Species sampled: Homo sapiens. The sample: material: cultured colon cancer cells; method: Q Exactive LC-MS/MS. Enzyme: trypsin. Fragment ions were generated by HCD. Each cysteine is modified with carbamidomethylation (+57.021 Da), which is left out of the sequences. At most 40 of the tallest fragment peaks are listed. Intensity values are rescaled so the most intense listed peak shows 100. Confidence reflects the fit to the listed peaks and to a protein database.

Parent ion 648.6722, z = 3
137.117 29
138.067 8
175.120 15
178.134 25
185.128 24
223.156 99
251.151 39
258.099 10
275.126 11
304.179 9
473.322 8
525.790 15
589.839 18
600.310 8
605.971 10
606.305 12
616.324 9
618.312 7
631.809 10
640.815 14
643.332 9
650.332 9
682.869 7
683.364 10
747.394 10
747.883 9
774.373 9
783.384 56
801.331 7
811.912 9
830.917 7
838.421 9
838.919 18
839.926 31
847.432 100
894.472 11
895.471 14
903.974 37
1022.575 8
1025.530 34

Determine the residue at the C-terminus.
It is lysine (K).

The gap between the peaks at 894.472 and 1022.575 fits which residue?
The spacing comes out at 128.103. That corresponds to lysine (K), residue mass 128.095.

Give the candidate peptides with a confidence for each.
HIAEEADRKYEEVARK, probability 99%

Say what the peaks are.
185.128,internal-IA
223.156,a2
251.151,b2
304.179,b3-H2O
473.322,y4
589.839,y9++
682.869,y11++
683.364,y11++ M+1
747.394,y12++
811.912,y13++
838.421,y14-H2O++
838.919,y14-NH3++
847.432,y14++
894.472,y7
903.974,y15++
1022.575,y8